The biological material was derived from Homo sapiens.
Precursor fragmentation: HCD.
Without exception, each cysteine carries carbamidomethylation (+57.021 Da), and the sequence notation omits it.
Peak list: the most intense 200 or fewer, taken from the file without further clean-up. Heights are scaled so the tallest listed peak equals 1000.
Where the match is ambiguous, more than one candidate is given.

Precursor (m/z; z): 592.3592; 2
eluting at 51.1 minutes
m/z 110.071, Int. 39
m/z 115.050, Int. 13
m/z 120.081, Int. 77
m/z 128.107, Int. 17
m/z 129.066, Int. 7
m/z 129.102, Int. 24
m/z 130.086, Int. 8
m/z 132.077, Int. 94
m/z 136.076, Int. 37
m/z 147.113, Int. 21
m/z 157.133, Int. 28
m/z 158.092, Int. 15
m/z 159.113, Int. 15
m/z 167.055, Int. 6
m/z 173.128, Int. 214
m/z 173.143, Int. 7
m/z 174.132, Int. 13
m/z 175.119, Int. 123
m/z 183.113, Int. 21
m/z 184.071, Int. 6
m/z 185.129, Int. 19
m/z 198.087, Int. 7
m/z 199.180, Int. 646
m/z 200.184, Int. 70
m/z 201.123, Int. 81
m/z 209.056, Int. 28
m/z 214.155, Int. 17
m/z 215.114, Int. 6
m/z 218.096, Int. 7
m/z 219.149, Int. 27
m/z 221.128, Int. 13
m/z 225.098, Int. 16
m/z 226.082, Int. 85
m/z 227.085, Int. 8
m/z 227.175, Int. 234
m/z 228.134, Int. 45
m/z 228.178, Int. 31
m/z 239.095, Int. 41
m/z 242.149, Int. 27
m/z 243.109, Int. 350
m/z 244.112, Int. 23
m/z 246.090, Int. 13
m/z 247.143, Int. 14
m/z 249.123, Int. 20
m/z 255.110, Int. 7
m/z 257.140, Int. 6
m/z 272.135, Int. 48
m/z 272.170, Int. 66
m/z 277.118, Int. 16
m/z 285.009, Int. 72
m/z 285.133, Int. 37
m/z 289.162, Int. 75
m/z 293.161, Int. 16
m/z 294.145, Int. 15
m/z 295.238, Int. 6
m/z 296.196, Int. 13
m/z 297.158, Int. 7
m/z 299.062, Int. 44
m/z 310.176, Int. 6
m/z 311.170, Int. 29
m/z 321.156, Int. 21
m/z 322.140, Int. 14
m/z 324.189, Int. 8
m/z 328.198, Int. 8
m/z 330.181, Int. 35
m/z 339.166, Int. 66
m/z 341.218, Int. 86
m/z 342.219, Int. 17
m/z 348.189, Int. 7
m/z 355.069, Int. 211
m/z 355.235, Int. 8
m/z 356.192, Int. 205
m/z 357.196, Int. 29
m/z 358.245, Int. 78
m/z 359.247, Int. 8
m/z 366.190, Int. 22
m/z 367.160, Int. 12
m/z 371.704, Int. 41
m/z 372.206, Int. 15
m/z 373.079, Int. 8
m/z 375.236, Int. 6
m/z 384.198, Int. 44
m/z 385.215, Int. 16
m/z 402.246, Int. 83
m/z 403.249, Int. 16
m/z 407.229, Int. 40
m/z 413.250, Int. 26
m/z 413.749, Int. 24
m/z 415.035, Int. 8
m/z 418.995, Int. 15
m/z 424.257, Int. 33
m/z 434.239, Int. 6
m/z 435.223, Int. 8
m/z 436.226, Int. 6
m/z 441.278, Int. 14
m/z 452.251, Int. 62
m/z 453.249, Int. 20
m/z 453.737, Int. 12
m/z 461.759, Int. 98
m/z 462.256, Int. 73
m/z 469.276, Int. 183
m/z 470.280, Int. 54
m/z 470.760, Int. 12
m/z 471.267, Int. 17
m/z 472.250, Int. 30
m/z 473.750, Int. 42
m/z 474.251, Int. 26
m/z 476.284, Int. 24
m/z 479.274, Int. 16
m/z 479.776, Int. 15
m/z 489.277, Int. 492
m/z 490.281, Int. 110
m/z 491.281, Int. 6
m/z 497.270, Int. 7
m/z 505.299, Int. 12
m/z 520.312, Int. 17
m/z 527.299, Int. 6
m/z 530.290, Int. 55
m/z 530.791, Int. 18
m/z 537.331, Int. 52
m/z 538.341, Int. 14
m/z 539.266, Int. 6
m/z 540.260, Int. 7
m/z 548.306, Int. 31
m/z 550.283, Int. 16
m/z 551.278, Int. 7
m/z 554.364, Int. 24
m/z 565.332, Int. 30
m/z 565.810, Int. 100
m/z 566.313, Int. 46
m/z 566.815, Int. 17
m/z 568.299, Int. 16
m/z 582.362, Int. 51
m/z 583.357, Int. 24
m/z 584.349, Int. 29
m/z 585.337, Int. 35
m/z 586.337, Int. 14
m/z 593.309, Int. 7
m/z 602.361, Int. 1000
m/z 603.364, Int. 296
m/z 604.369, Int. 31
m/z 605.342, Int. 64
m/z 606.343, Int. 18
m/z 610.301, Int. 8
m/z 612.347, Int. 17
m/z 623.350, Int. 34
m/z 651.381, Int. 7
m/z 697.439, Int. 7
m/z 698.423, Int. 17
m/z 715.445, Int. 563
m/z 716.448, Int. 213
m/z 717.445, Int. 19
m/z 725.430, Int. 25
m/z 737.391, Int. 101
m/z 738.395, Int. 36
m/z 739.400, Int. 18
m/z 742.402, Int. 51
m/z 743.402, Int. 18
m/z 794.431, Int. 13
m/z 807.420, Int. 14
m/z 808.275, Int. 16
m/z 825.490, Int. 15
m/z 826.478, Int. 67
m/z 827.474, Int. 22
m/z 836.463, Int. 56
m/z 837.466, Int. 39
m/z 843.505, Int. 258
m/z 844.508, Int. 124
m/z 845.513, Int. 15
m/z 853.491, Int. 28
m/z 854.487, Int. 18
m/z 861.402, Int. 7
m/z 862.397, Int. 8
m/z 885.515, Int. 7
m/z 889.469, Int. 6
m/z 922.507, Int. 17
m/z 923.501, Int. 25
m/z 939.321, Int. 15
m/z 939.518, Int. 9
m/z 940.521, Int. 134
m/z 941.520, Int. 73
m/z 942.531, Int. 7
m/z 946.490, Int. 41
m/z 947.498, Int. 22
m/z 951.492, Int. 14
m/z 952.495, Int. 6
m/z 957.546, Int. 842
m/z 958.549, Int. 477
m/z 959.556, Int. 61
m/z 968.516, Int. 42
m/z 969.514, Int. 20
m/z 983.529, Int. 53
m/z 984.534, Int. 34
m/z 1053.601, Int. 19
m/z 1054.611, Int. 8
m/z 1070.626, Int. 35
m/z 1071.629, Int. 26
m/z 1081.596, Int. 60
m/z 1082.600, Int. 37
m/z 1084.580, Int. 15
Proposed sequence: LINQILSLNR
Certainty: 99%
PTMs: none
Elemental formula: C52H94N16O15
Calculated monoisotopic mass: 1182.7085 Da
Share of listed intensity explained: 70%
Backbone bonds with an ion: 9 of 9
Protein: Solute carrier organic anion transporter family member 1B1 (SLCO1B1, Q9Y6L6)
Protein positions: 143-152
Species: Homo sapiens
Precursor neutral mass: 1182.704 Da
Order taken from the database: none
Interpreted peaks: 158.09 -> y1-NH3; 173.13 -> internal LS-CO; 174.13 -> internal LS-CO isotope; 175.12 -> y1; 183.11 -> internal LS-H2O; 199.18 -> a2; 200.18 -> a2 isotope; 201.12 -> internal LS; 214.16 -> internal QI-CO; 215.11 -> internal NQ-CO; 227.18 -> b2; 228.13 -> internal IN; 228.18 -> b2 isotope; 242.15 -> internal QI; 243.11 -> internal NQ; 244.11 -> internal NQ isotope; 272.14 -> y2-NH3; 289.16 -> y2; 324.19 -> b3-NH3; 341.22 -> b3; 342.22 -> b3 isotope; 355.24 -> internal QIL; 356.19 -> internal INQ; 357.20 -> internal INQ isotope; 385.22 -> y3-NH3; 402.25 -> y3; 403.25 -> y3 isotope; 413.25 -> y7-H2O++; 413.75 -> y7-H2O++ isotope; 441.28 -> a4; 452.25 -> b4-NH3; 469.28 -> b4; 470.28 -> b4 isotope; 470.76 -> y8-NH3++; 471.27 -> y4-H2O; 472.25 -> y4-NH3; 479.27 -> y8++; 479.78 -> y8++ isotope; 489.28 -> y4; 490.28 -> y4 isotope; 491.28 -> y4 2nd isotope; 554.36 -> a5; 565.33 -> b5-NH3; 582.36 -> b5; 583.36 -> prec-H2O++; 584.35 -> y5-H2O; 585.34 -> y5-NH3; 586.34 -> y5-NH3 isotope; 602.36 -> y5; 603.36 -> y5 isotope; 604.37 -> y5 2nd isotope; 697.44 -> y6-H2O; 698.42 -> y6-NH3; 715.45 -> y6; 716.45 -> y6 isotope; 717.45 -> y6 2nd isotope; 825.49 -> y7-H2O; 826.48 -> y7-NH3; 827.47 -> y7-NH3 isotope; 843.51 -> y7; 844.51 -> y7 isotope; 845.51 -> y7 2nd isotope; 940.52 -> y8-NH3; 941.52 -> y8-NH3 isotope; 942.53 -> y8-NH3 2nd isotope; 957.55 -> y8; 958.55 -> y8 isotope; 959.56 -> y8 2nd isotope; 1053.60 -> y9-NH3; 1054.61 -> y9-NH3 isotope; 1070.63 -> y9; 1071.63 -> y9 isotope